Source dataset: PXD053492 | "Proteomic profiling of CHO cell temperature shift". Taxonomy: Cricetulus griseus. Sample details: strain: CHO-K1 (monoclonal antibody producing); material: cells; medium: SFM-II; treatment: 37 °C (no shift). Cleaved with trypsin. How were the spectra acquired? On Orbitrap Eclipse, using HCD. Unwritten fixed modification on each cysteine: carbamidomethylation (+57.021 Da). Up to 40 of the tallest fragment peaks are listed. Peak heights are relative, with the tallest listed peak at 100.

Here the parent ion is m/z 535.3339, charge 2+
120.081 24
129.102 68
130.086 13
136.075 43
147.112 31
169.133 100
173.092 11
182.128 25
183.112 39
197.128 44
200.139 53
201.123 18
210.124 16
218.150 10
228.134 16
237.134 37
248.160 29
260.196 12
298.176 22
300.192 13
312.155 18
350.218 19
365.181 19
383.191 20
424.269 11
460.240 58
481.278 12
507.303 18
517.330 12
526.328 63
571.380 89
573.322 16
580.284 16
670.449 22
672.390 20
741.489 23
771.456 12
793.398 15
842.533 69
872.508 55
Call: QVTAVPTLLK, probability 99%
Calculated mass: 1068.6543 Da | Intensity explained: 45% | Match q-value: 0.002 | Order taken from the database: Q1-V2, P6-L8
Fragment ions: 147.112 is y1 | 260.196 is y2 | 571.380 is y5 | 670.449 is y6 | 741.489 is y7 | 842.533 is y8 | 228.134 is b2 | 129.102 is y1-H2O | 130.086 is y1-NH3 | 210.124 is b2-H2O | 312.155 is b3-NH3 | 383.191 is b4-NH3 | 481.278 is b5-H2O | 200.139 is a2 | 526.328 is p-H2O++ | 298.176 is VPT internal